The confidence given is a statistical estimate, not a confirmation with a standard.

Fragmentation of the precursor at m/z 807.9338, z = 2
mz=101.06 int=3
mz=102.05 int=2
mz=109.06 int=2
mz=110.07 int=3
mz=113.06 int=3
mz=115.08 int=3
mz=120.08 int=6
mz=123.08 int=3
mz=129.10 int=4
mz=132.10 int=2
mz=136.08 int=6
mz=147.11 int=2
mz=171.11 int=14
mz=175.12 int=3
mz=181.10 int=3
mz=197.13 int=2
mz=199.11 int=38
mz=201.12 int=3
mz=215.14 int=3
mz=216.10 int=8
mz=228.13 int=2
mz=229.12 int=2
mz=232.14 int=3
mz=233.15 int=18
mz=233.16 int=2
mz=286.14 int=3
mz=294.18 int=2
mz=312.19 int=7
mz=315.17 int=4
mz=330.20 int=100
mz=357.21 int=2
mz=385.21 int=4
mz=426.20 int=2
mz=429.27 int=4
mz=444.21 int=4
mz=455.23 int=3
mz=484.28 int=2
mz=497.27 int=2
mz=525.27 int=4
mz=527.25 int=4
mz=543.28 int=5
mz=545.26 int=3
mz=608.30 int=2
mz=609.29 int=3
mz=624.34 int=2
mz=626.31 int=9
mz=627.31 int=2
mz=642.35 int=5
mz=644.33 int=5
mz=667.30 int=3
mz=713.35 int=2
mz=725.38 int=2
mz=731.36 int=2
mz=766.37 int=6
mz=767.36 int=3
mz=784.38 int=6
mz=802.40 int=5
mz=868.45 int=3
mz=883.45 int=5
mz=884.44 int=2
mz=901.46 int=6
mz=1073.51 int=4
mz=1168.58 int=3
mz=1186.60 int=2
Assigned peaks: 132.10 y1 +L, 233.15 y2 +T, 330.20 y3 +P, 429.27 y4 +V, 216.10 b2 +TN, 315.17 b3 +V, 444.21 b4 +E, 545.26 b5 +T, 644.33 b6 +V, 731.36 b7 +S, 802.40 b8 +A, 901.46 b9 +V, 1073.51 b11 +GD, 1186.60 b12 +L, 215.14 y2-H2O, 312.19 y3-H2O, 426.20 b4-H2O, 527.25 b5-H2O, 626.31 b6-H2O, 713.35 b7-H2O, 784.38 b8-H2O, 883.45 b9-H2O, 884.44 b9-NH3, 1168.58 b12-H2O, 171.11 internal-AV, 181.10 internal-PT-H2O, 197.13 internal-VP, 199.11 internal-PT, 201.12 internal-TV, 228.13 internal-AVG, 229.12 internal-VE, 286.14 internal-GDL, 357.21 internal-VSAV, 385.21 internal-VGDL, 102.05 imm E
Sequences that fit:
* TNVETVSAVGDLVPTL	0.99
PTMs: none; Elemental formula: C70H119N17O26; Monoisotopic mass: 1613.8512 Da; Precursor mass error: +1.1 ppm; Explained intensity: 76%; Bond coverage: 13 of 15; Protein: Dihydrolipoyl dehydrogenase (lpdA, D6AXU6); Specificity: one end was not made by the enzyme; Residues the ladder does not order: T1-N2, G10-D11

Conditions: The proteins had been digested by trypsin. These are HCD spectra acquired on Orbitrap Exploris 480.